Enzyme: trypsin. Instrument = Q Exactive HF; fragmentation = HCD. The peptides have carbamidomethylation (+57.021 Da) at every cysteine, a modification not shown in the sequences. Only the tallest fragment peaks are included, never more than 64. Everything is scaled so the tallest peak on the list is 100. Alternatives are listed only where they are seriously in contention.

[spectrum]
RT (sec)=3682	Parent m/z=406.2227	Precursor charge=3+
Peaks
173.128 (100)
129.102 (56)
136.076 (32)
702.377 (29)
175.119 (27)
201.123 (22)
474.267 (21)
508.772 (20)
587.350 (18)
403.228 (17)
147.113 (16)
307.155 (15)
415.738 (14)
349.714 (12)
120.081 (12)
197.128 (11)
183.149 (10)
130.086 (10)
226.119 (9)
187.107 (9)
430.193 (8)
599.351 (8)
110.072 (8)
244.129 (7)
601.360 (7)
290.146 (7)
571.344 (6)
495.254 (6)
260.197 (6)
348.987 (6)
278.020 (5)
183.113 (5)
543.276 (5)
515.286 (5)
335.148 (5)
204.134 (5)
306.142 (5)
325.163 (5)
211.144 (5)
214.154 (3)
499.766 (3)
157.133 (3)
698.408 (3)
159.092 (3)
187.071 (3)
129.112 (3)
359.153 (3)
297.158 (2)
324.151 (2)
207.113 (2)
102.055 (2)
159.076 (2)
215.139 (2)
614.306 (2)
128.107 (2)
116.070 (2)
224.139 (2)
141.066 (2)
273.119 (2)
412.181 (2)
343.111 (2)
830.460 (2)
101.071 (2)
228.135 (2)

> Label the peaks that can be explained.
175.119 (y1+ +R) | 290.146 (y2+ +D) | 403.228 (y3+ +L) | 474.267 (y4+ +A) | 587.350 (y5+ +L) | 702.377 (y6+ +D) | 415.738 (y7++ +K) | 508.772 (y9++ +AD) | 201.123 (b2+ +SL) | 515.286 (b5+ +ADK) | 273.119 (y2-NH3+) | 499.766 (y9-H2O++) | 183.113 (b2-H2O+) | 173.128 (a2+) | 159.076 (internal AD-CO) | 187.071 (internal AD) | 244.129 (internal DK) | 359.153 (internal DKD) | 430.193 (internal ADKD)

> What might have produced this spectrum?
1) SLADKDLALDR, almost certain